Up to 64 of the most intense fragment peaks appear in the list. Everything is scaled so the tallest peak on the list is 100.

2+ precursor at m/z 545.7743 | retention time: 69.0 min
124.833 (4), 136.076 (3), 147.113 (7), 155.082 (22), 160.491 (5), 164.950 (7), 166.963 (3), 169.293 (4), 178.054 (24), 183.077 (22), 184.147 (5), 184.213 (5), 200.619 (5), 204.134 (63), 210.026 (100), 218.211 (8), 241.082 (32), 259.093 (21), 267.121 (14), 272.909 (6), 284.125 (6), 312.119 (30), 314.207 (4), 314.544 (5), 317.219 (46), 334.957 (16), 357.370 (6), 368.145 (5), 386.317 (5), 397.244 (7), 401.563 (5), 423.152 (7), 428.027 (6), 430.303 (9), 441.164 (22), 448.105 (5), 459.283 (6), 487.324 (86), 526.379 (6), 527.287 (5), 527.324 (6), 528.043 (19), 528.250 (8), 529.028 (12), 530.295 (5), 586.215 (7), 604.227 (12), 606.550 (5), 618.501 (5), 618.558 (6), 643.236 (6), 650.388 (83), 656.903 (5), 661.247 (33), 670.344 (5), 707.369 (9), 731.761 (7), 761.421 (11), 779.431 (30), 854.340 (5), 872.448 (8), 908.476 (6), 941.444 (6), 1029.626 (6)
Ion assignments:
y1: 147.11
y2: 204.13
y3: 317.22
y4: 430.30
y5: 487.32
y6: 650.39
y7: 779.43
y8: 908.48
b2: 183.08
b3: 312.12
b4: 441.16
b5: 604.23
b6: 661.25
y7-H2O: 761.42
b4-H2O: 423.15
b5-H2O: 586.22
b6-H2O: 643.24
a2: 155.08
a3: 284.13
int. EE-H2O: 241.08
int. EE: 259.09
Imm-Y: 136.08
Peptide: (pyro)-QAEEYGLLGK
Confidence: 99%
Formula: C49H75N11O17 | Precursor error: -0.2 ppm | Intensity explained: 59% | Bond coverage: 8 of 9 | Source protein: Hydrogenase subunit HymB (cbdbA846, A0A916KMF7) | Protein positions: 273-282 | Organism: Dehalococcoides mccartyi | Residues the ladder does not order: Q1-A2

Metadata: Derived from Dehalococcoides mccartyi CBDB1. Sample details: strain: CBDB1; material: cells; medium: carbonate-buffered synthetic medium with acetate, hydrogen and 1,2,3-trichlorobenzene. Enzymatic digestion was performed using trypsin.